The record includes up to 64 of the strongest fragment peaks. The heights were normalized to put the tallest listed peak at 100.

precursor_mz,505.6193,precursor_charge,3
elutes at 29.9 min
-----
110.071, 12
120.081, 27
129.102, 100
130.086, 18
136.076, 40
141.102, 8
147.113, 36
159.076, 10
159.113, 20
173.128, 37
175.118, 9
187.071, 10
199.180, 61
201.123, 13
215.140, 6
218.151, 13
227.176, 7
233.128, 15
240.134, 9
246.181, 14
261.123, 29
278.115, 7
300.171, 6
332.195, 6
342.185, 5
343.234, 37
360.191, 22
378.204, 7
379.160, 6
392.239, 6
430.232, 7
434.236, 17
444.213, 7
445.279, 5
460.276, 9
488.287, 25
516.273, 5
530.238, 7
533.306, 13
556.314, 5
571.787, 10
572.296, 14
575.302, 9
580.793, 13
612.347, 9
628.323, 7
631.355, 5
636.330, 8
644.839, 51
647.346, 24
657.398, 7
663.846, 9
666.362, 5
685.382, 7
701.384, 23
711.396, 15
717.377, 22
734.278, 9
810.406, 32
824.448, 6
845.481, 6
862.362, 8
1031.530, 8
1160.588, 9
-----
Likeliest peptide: IIKEADKAADELAK, probability 99%
Modifications: none | Calculated mass: 1513.8352 Da | Matched intensity: 43% | Bonds covered: 10 of 13 | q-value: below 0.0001 | Measured neutral mass: 1513.836 Da | Stretches of unproven order: A5-D6, E11-L12
Peak assignments: 147.113: y1 | 218.151: y2 | 460.276: y4 | 575.302: y5 | 717.377: y7 | 845.481: y8 | 1031.530: y10 | 516.273: y10^2+ | 1160.588: y11 | 580.793: y11^2+ | 644.839: y12^2+ | 430.232: y12^3+ | 701.384: y13^2+ | 227.176: b2 | 129.102: y1-H2O | 130.086: y1-NH3 | 201.123: y2-NH3 | 628.323: y6-H2O | 571.787: y11-H2O^2+ | 636.330: y12-NH3^2+ | 199.180: a2
Probably co-isolated: SLYNVSATR (2+), giving 175.118: y1 | 434.236: y4 | 533.306: y5 | 647.346: y6 | 810.406: y7

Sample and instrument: The sample comes from Maribacter sp. MAR_2009_72. Conditions of this sample: strain: MAR_2009_72 (DSM 29384); material: cells; medium: HaHa_100V with 0.3 g/L casamino acids; treatment: galactose; dose: 2 g/L; time: harvest at OD600 0.25. Digested with trypsin. Instrument = Q Exactive HF; fragmentation = HCD.